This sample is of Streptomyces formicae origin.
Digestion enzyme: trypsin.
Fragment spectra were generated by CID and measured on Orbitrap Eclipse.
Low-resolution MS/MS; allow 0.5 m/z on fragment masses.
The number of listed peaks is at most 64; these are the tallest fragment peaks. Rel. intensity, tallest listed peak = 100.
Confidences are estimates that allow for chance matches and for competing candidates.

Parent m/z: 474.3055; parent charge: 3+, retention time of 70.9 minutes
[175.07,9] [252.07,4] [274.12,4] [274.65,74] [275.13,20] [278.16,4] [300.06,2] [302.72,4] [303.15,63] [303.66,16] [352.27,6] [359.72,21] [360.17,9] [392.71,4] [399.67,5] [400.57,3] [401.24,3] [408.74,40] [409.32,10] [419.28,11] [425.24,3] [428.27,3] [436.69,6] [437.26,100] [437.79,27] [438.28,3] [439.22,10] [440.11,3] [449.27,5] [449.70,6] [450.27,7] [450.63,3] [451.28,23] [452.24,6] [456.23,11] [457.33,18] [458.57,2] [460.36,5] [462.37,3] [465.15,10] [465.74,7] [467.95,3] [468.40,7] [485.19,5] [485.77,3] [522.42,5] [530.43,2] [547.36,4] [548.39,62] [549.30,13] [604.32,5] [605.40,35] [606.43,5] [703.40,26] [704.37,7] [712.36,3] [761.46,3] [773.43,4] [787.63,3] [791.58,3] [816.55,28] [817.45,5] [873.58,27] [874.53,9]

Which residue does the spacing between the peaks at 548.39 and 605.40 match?
Subtraction gives 57.01, which matches the residue mass of glycine (G) (57.02).

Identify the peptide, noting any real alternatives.
(tmtpro)-IGEVIGPK(tmtpro) - highly likely, 95%

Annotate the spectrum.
{"437.26": "b6++", "274.65": "y2++", "548.39": "y2+", "408.74": "b5++", "605.40": "y3+", "816.55": "b5+", "873.58": "b6+", "703.40": "b4+", "451.28": "y1+", "359.72": "y4++", "457.33": "b2-H2O+", "303.66": "y3++", "549.30": "y2+ M+1", "874.53": "b6+ M+1", "704.37": "b4+ M+1", "352.27": "b4++", "452.24": "y1+ M+1", "606.43": "y3+ M+1", "604.32": "b3+", "485.77": "b7++"}

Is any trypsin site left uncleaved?
No, none.